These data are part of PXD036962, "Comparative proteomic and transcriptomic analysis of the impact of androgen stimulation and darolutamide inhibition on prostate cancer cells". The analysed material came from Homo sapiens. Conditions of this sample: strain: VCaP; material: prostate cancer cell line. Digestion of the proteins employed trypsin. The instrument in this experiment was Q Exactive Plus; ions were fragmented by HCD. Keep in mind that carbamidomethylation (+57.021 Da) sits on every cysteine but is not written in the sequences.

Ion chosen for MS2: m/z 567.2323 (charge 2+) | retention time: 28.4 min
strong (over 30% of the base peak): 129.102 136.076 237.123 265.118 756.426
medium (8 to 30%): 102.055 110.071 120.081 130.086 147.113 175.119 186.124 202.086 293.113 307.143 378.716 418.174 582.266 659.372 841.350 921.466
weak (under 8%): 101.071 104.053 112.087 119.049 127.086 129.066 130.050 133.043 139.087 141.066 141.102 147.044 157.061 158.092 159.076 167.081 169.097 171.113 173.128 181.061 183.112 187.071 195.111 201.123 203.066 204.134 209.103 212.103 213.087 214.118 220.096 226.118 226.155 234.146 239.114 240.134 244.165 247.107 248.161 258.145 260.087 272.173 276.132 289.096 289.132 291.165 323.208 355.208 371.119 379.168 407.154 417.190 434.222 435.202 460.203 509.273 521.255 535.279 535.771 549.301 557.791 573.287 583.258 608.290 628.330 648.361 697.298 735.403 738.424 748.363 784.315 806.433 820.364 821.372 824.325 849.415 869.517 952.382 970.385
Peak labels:
101.071	immonium Q
102.055	immonium E
120.081	immonium F
129.102	y1-H2O
130.086	y1-NH3
133.043	immonium C(cam)
136.076	immonium Y
147.113	y1
159.076	internal EG-CO
187.071	internal EG
203.066	internal SD
260.087	internal GSD
265.118	a2
276.132	internal FQ
289.096	internal QC
289.132	y2-H2O
293.113	b2
307.143	y2
407.154	internal GSDF
417.190	y3-H2O
418.174	y3-NH3
435.202	y3
582.266	y4
697.298	y5
824.325	y7-NH3
841.350	y7
952.382	y8-H2O
970.385	y8
Putative IDs:
- YEGSDFQCK | confident
Calculated monoisotopic mass: 1132.4495 Da
Matched intensity: 54%
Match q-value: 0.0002
Taxon: Homo sapiens
Order not shown by the fragments: G3-S4